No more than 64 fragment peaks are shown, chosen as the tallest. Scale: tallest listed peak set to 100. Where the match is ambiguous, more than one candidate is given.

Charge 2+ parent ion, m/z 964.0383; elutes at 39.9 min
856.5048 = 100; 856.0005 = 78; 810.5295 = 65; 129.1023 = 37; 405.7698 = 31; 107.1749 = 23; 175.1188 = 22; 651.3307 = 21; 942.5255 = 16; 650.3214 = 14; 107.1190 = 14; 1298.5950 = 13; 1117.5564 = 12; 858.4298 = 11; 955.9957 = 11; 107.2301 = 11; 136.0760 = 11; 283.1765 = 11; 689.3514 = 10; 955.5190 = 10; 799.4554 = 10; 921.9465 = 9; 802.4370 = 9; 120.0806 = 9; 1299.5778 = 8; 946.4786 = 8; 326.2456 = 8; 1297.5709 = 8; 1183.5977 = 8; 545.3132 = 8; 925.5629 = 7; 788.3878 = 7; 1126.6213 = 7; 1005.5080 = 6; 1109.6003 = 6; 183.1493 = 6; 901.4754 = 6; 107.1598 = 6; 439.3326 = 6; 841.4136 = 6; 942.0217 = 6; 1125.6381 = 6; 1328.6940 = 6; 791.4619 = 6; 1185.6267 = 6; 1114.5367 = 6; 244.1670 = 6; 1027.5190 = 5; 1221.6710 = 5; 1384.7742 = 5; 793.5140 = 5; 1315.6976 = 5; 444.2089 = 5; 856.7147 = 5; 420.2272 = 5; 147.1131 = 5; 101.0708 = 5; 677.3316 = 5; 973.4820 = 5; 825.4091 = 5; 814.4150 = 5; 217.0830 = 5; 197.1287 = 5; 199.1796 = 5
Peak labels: 175.1188 = y1 +R, 810.5295 = y7, 925.5629 = y8 +D, 1125.6381 = y10 +AE, 799.4554 = y14(2+), 856.0005 = y15(2+) +L, 217.0830 = b2 +TD, 689.3514 = b6, 802.4370 = b7 +I, 1117.5564 = b10 +AED, 793.5140 = y7-NH3, 1384.7742 = y12-NH3, 955.5190 = prec-NH3(2+), 136.0760 = immonium Y, 856.5048 = y15(2+) iso1
Putative peptide: TDLPVYIAEDPLRAVVR (confidence 90%)
Modifications: none | Elemental formula: C87H143N23O26 | Theoretical neutral mass: 1926.0575 Da | Error: +2.4 ppm | Matched intensity: 44% | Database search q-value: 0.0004 | Source protein: Cell shape-determining protein MreB (mreB, F0RCD1) | Protein's organism: Cellulophaga lytica | Neutral mass: 1926.062 Da | Order taken from the database: T1-D2, P4-Y6, A8-E9, P11-V16

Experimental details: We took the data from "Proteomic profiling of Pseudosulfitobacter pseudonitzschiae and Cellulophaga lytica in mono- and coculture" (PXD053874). The study's record names Cellulophaga lytica and Pseudosulfitobacter pseudonitzschiae. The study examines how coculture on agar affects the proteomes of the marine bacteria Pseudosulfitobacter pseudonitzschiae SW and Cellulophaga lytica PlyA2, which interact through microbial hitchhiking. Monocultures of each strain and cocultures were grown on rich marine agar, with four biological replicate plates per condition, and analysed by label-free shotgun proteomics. Recorded for this sample: material: cells from agar colonies; medium: RMAR agar (1.2% agar). Protein cleavage by trypsin. These are HCD spectra acquired on Orbitrap Exploris 480.